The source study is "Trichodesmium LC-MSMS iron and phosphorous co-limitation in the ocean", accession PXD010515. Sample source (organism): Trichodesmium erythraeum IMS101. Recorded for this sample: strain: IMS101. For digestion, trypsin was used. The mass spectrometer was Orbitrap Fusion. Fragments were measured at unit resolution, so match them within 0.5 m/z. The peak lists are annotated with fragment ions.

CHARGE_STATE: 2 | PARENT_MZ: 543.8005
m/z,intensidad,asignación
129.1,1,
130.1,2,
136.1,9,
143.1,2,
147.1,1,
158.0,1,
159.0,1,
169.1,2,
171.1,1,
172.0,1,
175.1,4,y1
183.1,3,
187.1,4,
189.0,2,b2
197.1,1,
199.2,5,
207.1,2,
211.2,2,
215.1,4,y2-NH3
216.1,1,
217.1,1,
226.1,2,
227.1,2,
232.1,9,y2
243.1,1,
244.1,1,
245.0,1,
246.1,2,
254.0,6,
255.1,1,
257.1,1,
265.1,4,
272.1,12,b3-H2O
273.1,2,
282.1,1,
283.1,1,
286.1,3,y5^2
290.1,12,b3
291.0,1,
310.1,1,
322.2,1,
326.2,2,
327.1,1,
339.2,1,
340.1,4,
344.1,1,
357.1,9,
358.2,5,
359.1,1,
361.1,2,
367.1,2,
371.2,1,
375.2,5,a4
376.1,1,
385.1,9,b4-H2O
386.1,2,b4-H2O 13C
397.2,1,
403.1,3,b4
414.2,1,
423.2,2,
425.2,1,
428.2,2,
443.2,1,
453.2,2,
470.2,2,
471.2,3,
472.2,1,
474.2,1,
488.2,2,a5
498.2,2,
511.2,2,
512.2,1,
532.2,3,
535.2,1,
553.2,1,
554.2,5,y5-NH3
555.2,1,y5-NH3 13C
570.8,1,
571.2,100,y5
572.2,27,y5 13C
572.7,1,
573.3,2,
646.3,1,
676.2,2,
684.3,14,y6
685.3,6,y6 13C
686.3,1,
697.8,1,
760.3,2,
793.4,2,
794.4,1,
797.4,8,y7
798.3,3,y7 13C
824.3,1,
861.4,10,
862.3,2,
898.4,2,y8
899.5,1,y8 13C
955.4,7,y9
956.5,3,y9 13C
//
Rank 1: MGTLIPIEGR, 0.99
Formula: C47H83N13O14S | Intensity explained: 61% | Backbone bonds with an ion: 7 of 9 | From protein: Trigger factor (tig, Q118P4)